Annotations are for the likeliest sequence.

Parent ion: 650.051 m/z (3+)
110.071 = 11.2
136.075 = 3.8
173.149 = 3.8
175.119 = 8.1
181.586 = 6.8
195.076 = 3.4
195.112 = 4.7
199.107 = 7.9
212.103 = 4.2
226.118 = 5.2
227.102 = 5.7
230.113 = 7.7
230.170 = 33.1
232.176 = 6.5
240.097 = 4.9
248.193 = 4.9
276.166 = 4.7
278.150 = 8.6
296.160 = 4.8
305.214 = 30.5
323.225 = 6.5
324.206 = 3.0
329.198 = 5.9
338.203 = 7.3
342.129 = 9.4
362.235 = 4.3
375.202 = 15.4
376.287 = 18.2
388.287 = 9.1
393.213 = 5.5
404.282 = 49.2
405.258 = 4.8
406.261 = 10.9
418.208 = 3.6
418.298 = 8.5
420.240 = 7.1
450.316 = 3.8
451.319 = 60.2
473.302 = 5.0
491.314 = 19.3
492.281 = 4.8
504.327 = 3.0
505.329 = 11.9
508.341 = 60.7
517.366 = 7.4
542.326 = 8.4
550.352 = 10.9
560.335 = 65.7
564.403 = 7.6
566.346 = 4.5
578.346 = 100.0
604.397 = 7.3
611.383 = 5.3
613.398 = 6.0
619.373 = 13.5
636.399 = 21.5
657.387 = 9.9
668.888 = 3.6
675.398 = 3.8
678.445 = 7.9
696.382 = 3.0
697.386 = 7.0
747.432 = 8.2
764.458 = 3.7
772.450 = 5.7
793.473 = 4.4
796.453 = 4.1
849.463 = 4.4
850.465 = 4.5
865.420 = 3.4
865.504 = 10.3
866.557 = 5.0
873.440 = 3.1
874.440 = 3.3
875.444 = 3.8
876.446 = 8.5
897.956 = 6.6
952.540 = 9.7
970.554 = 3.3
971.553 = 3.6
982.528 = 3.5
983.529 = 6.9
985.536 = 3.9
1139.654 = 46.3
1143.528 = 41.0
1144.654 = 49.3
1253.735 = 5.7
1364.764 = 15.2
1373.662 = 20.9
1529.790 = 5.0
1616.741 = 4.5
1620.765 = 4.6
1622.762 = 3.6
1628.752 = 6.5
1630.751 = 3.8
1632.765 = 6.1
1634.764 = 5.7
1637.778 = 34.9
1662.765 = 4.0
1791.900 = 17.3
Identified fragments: PP internal = 195.112 | PT internal = 199.107 | TQ-H2O internal = 212.103 | TQ internal = 230.113 | PPT-H2O internal = 278.150 | PPT internal = 296.160 | cleaved tag = 305.214 | a1 = 376.287 | PPPT internal = 393.213 | b1 = 404.282 | y1 = 451.319 | b2-H2O = 473.302 | b2 = 491.314 | y2 = 508.341 | a3 = 550.352 | b3-H2O = 560.335 | b3 = 578.346 | y3-NH3 = 619.373 | y3 = 636.399 | b4-H2O = 657.387 | b4 = 675.398 | y4-NH3 = 747.432 | y4 = 764.458 | b5 = 772.450 | y5 = 865.504 | b7-H2O = 952.540 | b7 = 970.554 | b7 isotope = 971.553
Candidate: (tmtpro)-VSSPPPTITQQGK(tmtpro)
How sure: high
Other contenders: -
Modified residues: a TMTpro tag on the N-terminus and a TMTpro tag on K13 | Calculated mass: 1947.1286 Da | Matched intensity: 47% | Backbone bonds with an ion: 11 of 12 | From protein: Tensin-1 (Tns1, E9Q0S6) | Taxon: Mus musculus | Stretches of unproven order: P6-T7
Another precursor seems to contribute: (tmtpro)-K(tmtpro)EASDPQPEDVDGGLK(tmtpro)/4 at m/z 650.11, with y2 = 564.403 | y4 = 678.445 | y5 = 793.473 | b2 = 866.557 | b5 = 1139.654 | b7 = 1364.764

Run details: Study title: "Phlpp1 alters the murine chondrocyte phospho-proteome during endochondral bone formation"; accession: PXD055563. The sample material stems from Mus musculus. Experimental condition: material: chondrocytes; extract: total protein (unenriched); fraction: 09. The peptides come from proteins digested with trypsin. The measurements were made on Orbitrap Fusion Lumos.